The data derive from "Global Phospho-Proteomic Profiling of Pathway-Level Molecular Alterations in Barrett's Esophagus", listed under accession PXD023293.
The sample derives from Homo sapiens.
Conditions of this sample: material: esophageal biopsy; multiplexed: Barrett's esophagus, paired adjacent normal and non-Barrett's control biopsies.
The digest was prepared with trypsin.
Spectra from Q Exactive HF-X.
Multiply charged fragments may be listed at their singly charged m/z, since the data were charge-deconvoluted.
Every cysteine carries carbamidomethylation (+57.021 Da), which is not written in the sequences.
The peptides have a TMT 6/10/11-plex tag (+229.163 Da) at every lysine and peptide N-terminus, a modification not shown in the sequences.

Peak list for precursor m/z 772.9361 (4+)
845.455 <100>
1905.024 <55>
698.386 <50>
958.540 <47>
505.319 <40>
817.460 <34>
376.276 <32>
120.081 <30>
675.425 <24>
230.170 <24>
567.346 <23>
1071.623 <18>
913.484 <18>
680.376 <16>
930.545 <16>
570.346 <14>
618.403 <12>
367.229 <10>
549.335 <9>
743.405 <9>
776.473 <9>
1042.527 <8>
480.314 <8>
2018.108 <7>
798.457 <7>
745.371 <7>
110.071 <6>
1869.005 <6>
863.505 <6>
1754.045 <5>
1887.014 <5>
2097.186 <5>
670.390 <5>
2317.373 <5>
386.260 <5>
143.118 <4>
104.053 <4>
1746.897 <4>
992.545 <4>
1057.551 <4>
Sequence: HLSMFILLPKDVEDESTGLEK
How sure: very high
Modified residues: only the fixed ones | Theoretical neutral mass: 3087.7135 Da | Intensity explained: 92% | Taxon: Homo sapiens | Measured neutral mass: 3087.715 Da
Fragment matches:
m/z 376.276: y1
m/z 505.319: y2
m/z 618.403: y3
m/z 675.425: y4
m/z 776.473: y5
m/z 863.505: y6
m/z 992.545: y7
m/z 1905.024: y13
m/z 2018.108: y14
m/z 367.229: b1
m/z 480.314: b2
m/z 567.346: b3
m/z 698.386: b4
m/z 845.455: b5
m/z 958.540: b6
m/z 1071.623: b7
m/z 1754.045: b11
m/z 2097.186: b14
m/z 1887.014: y13-H2O
m/z 549.335: b3-H2O
m/z 680.376: b4-H2O
m/z 670.390: a4
m/z 817.460: a5
m/z 930.545: a6
m/z 570.346: internal-PKD
m/z 798.457: internal-PKDVE
m/z 913.484: internal-PKDVED
m/z 104.053: M immonium
m/z 110.071: H immonium
m/z 120.081: F immonium
m/z 230.170: whole tag